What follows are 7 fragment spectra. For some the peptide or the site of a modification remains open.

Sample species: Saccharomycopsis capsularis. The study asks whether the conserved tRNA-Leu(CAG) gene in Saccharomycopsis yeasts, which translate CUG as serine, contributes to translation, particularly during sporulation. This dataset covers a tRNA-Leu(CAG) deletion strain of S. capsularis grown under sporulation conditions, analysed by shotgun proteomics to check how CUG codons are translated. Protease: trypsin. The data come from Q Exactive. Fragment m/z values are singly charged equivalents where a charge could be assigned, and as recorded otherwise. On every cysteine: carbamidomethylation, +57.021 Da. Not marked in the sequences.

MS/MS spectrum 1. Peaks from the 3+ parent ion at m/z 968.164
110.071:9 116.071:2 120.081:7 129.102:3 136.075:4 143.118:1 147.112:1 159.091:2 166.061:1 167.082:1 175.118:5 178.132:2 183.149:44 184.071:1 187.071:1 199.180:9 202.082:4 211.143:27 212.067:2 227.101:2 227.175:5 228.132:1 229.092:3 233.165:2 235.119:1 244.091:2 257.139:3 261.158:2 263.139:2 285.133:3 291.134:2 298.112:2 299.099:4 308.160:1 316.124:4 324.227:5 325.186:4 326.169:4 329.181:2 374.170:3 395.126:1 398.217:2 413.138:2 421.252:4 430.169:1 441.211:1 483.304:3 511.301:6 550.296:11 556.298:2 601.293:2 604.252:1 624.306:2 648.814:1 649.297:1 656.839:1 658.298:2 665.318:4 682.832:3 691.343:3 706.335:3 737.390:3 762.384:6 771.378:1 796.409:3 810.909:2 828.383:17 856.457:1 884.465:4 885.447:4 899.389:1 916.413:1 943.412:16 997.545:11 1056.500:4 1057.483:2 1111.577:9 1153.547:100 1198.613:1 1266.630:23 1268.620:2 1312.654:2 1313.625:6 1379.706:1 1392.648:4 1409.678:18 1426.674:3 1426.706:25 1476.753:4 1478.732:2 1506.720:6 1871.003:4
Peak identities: no assignments
Call: no peptide assigned

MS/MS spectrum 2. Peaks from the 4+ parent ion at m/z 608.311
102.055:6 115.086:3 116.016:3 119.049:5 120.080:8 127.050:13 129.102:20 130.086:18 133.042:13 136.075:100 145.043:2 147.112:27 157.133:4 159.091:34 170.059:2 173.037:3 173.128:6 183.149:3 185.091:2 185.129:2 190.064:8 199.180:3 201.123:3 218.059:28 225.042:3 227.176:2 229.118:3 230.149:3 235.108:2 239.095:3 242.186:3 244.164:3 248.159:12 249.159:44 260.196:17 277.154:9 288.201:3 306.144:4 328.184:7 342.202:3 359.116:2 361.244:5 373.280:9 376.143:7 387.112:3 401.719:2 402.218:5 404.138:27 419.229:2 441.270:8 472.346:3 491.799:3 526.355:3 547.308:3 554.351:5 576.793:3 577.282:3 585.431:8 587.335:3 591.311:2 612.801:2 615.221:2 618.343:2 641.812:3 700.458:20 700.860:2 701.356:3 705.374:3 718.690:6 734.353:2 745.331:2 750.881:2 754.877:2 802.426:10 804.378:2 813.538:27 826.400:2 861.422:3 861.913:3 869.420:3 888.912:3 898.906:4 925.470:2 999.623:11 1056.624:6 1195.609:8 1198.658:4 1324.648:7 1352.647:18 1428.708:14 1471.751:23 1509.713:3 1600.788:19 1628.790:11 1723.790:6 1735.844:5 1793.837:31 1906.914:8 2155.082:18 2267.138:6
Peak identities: no assignments
Call: none found

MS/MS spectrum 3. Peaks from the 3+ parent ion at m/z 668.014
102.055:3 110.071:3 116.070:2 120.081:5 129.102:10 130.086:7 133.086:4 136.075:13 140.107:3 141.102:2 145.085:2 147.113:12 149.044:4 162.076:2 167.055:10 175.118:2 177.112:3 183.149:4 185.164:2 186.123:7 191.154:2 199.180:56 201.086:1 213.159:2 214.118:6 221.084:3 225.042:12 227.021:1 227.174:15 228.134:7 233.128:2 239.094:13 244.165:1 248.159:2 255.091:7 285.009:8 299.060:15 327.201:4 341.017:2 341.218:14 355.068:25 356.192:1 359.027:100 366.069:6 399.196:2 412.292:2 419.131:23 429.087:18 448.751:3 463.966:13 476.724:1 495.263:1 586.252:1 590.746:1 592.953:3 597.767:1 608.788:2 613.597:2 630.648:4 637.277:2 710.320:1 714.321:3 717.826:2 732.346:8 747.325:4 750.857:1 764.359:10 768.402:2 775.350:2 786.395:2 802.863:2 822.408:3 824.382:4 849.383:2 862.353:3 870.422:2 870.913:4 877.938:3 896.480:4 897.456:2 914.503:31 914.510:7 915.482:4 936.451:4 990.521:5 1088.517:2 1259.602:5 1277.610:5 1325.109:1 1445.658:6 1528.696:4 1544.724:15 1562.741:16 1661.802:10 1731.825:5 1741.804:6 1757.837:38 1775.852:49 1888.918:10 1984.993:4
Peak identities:
  147.113 y(1) +K
  248.159 y(2) +T
  914.503 y(8)
  1277.610 y(11) +PID(ca)
  732.346 y(13)++ +GE
  1562.741 y(14) +V
  1661.802 y(15) +V
  1775.852 y(16) +N
  1888.918 y(17) +I
  227.174 b(2) +II
  341.218 b(3) +N
  1088.517 b(10)
  877.938 b(16)++
  129.102 y(1)-H2O
  130.086 y(1)-NH3
  116.070 y(2)-NH3++
  896.480 y(8)-H2O
  448.751 y(8)-H2O++
  1259.602 y(11)-H2O
  1445.658 y(13)-H2O
  1544.724 y(14)-H2O
  822.408 y(15)-H2O++
  1757.837 y(16)-H2O
  936.451 y(17)-NH3++
  199.180 a(2)
  186.123 internal-NV-CO
  214.118 internal-NV
  228.134 internal-IN
  327.201 internal-INV
  102.055 Imm-E
Call: IINVVGEPIDERGPINTK plus a calcium ion in place of two protons (+37.947 Da), site not determined - fairly high

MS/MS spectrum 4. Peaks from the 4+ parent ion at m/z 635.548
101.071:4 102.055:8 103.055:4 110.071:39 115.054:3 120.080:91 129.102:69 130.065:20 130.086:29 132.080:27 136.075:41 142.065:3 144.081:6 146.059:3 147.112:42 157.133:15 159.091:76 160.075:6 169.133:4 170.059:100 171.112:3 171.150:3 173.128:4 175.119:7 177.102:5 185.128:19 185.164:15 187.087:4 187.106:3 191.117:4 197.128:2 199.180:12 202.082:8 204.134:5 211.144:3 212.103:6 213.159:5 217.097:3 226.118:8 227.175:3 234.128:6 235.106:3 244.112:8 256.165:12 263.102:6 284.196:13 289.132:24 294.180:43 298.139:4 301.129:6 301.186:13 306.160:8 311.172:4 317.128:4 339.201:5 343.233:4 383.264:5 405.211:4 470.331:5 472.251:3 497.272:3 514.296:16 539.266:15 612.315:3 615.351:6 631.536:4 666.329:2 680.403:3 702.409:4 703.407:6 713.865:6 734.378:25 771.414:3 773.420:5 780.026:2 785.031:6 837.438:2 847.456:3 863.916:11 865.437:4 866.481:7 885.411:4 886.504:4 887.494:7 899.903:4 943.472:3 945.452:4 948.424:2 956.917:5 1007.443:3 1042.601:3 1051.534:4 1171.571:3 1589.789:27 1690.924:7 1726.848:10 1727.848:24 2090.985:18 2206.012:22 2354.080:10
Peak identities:
  147.112 y(1) +K
  294.180 y(2) +F
  713.865 y(12)++
  1589.789 y(13) +Y
  1726.848 y(14) +H
  945.452 y(15)++ +Y
  2090.985 y(17) +SN
  2206.012 y(18) +D
  785.031 y(19)+++ +F
  129.102 y(1)-H2O
  130.086 y(1)-NH3
  405.211 y(3)-H2O
  202.082 internal-SN
  217.097 internal-FS-H2O
  235.106 internal-FS
  263.102 internal-FD
  301.129 internal-YH
  102.055 Imm-E
  110.071 Imm-H
  120.080 Imm-F
  136.075 Imm-Y
  159.091 Imm-W
Call: WFDSNYHYVR(me)PTFSNSTEFK - low / WFDSNYHYVRPTFSNSTE(me)FK - very low
The doubt is over which residue is modified.

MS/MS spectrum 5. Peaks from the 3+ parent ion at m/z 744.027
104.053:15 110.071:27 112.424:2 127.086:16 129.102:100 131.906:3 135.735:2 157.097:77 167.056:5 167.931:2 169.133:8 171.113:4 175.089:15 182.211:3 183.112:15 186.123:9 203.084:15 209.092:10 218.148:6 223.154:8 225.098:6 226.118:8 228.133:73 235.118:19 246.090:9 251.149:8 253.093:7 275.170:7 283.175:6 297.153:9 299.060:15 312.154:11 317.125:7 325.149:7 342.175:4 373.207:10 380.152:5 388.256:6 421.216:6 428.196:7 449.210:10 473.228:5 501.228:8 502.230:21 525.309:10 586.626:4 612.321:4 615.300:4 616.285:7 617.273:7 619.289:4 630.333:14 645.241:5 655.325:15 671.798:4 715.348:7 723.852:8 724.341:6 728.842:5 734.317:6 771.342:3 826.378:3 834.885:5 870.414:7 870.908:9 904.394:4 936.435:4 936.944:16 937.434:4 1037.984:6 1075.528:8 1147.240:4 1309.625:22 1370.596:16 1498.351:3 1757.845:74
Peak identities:
  218.148 y(2) +KA
  275.170 y(3) +G
  388.256 y(4) +I
  525.309 y(5) +H
  1075.528 y(11)
  1309.625 y(13) +PH
  655.325 y(13)++
  723.852 y(14)++ +H
  1757.845 y(17) +PVD
  936.435 y(18)++ +N
  157.097 b(2) +GV
  228.133 b(3) +A
  715.348 y(14)-NH3++
  870.414 y(17)-H2O++
  870.908 y(17)-NH3++
  904.394 b(9)-NH3
  501.228 b(10)-NH3++
  129.102 a(2)
  171.113 internal-VA
  175.089 internal-AM-CO
  186.123 internal-GK
  203.084 internal-AM
  223.154 internal-HI-CO
  225.098 internal-DH-CO
  235.118 internal-HP
  246.090 internal-MN
  251.149 internal-HI
  253.093 internal-DH
  312.154 internal-PVD
  317.125 internal-AMN
  449.210 internal-PVDH
  104.053 Imm-M
  110.071 Imm-H
Call: GVAMNPVDHPHGGGNHQHIGKA - fairly high
Modified residues: none

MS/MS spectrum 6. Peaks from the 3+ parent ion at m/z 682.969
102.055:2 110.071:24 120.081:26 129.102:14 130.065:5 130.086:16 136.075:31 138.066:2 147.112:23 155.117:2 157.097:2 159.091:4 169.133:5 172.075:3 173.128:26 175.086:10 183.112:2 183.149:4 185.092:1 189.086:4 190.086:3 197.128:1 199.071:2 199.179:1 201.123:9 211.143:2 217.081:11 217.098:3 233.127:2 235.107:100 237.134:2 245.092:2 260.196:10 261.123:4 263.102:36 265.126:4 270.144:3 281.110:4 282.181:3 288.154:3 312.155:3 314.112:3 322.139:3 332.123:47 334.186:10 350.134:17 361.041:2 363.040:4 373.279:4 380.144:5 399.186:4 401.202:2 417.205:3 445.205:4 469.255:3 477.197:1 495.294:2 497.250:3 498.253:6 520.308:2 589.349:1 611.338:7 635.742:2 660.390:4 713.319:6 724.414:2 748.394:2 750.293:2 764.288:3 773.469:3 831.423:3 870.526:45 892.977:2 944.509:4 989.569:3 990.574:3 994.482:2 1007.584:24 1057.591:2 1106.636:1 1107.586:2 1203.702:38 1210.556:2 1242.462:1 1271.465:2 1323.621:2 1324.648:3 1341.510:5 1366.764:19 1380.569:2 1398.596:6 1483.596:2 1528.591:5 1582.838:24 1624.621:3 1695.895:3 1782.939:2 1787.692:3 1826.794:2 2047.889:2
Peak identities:
  147.112 y(1) +K
  260.196 y(2) +I
  520.308 y(4) +PY
  1398.596 y(12)
  1826.794 y(16)
  1341.510 b(13)
  1624.621 b(15) +WP
  1787.692 b(16) +Y
  129.102 y(1)-H2O
  130.086 y(1)-NH3
  1380.569 y(12)-H2O
  102.055 Imm-E
  136.075 Imm-Y
  159.091 Imm-W
Call: YGPSLMPGGNEEAWPYIK, carrying a calcium ion in place of two protons (+37.947 Da) at an undetermined site - low

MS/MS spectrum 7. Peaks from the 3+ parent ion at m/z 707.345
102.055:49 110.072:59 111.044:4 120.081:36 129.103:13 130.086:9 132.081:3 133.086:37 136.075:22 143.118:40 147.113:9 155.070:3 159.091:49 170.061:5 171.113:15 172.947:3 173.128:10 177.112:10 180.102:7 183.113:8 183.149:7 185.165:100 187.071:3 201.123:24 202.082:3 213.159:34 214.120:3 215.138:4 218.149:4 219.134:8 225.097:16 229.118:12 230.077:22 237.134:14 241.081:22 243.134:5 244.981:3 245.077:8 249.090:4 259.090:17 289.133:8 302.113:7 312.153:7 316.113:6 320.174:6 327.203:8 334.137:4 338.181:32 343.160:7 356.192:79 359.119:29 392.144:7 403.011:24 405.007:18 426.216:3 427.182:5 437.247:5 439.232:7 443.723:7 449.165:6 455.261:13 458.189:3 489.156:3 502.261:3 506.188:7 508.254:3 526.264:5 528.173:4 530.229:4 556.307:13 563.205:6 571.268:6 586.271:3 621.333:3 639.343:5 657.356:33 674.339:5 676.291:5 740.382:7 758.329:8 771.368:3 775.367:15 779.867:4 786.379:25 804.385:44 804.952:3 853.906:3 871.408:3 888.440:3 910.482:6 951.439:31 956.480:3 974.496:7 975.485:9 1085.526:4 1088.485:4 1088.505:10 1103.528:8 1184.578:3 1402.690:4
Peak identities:
  219.134 y(2) +SI
  356.192 y(3) +H
  455.261 y(4) +V
  556.307 y(5) +T
  657.356 y(6) +T
  804.385 y(7) +M(ox)
  974.496 y(9) +GL
  1103.528 y(10) +E
  1402.690 y(13) +GIE
  213.159 b(2) +VI
  327.203 b(3) +N
  571.268 b(5) +DE
  775.367 b(7) +FG
  888.440 b(8) +I
  951.439 b(17)++
  201.123 y(2)-H2O
  338.181 y(3)-H2O
  437.247 y(4)-H2O
  639.343 y(6)-H2O
  320.174 y(6)-H2O++
  786.379 y(7)-H2O
  956.480 y(9)-H2O
  1085.526 y(10)-H2O
  758.329 b(7)-NH3
  871.408 b(8)-NH3
  185.165 a(2)
  143.118 internal-GI-CO
  171.113 internal-GI
  187.071 internal-EG
  202.082 internal-ND-CO
  215.138 internal-IE-CO
  225.097 internal-HS
  230.077 internal-ND
  237.134 internal-VH
  241.081 internal-EE-H2O
  243.134 internal-IE
  245.077 internal-DE
  249.090 internal-M(ox)T
  259.090 internal-EE
  316.113 internal-EEG
  334.137 internal-EFG
  343.160 internal-IND
  359.119 internal-NDE
  392.144 internal-DEF
  439.232 internal-TTVH
  449.165 internal-DEFG
  506.188 internal-NDEF
  102.055 Imm-E
  110.072 Imm-H
  120.081 Imm-F
Call: VINDEFGIEEGLM(ox)TTVHSI - high
Modified residues: oxidation on M13